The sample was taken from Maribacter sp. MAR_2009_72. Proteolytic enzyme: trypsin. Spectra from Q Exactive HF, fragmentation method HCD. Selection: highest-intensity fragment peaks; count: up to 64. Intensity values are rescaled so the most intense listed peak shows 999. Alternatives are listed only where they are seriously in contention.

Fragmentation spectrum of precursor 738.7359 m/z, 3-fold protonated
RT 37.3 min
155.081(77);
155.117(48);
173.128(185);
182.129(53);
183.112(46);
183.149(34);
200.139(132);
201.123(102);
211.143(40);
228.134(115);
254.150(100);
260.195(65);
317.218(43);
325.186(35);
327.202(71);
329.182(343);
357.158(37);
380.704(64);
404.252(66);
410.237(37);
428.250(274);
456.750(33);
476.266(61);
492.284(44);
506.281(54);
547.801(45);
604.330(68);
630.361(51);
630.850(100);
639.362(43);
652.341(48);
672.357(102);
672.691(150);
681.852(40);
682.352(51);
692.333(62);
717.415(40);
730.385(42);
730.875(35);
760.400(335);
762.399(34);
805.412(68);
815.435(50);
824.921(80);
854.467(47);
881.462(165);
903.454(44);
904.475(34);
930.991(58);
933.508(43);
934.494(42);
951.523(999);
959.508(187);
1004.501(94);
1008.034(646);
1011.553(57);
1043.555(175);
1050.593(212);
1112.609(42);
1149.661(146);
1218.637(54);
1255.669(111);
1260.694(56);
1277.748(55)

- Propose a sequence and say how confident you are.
  KAPGVIYREPVTE[+14.0157]PMQSGIK, probability 90%

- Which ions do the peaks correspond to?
  b2-H2O 182.13
b2-NH3 183.11
b2 200.14
internal PGV 254.15
y2 260.20
y3 317.22
internal APGV 325.19
internal PMQ 357.16
y7++ 380.70
y4 404.25
b10-NH3++ 547.80
y18+++ 672.36
y18+++ isotope 672.69
y7 760.40
y14++ 824.92
y15++ 881.46
y8 903.45
y16++ 930.99
y17++ 959.51
y9 1004.50
y18++ 1008.03
y19++ 1043.56